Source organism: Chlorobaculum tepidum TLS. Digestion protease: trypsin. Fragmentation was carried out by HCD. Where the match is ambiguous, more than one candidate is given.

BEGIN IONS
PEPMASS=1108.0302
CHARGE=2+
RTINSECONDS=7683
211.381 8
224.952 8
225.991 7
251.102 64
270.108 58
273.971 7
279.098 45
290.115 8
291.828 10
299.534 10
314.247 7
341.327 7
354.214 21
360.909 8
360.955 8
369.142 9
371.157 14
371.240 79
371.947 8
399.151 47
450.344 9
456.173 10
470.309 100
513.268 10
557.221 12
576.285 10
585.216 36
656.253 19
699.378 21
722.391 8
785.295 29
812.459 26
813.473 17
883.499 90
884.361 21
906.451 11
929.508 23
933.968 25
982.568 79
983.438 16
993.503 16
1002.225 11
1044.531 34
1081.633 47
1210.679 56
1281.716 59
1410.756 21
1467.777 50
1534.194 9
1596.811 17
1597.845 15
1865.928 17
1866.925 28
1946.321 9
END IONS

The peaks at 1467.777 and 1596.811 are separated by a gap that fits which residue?
The gap is 129.034, which matches glutamate (E), residue mass 129.043.

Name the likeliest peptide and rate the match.
DYAPGDEGEAEVVALNDVPVR
Confidence: firm

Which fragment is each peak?
y(3) (371.240), y(4) (470.309), y(6) (699.378), y(7) (812.459), y(8) (883.499), y(9) (982.568), y(10) (1081.633), y(11) (1210.679), y(12) (1281.716), y(13) (1410.756), y(14) (1467.777), y(15) (1596.811), y(18) (1865.928), b(2) (279.098), y(3)-NH3 (354.214), a(2) (251.102), internal-PGD (270.108), internal-PGDE (399.151), internal-PGDEG (456.173), internal-PGDEGE (585.216), y(18) isotope (1866.925)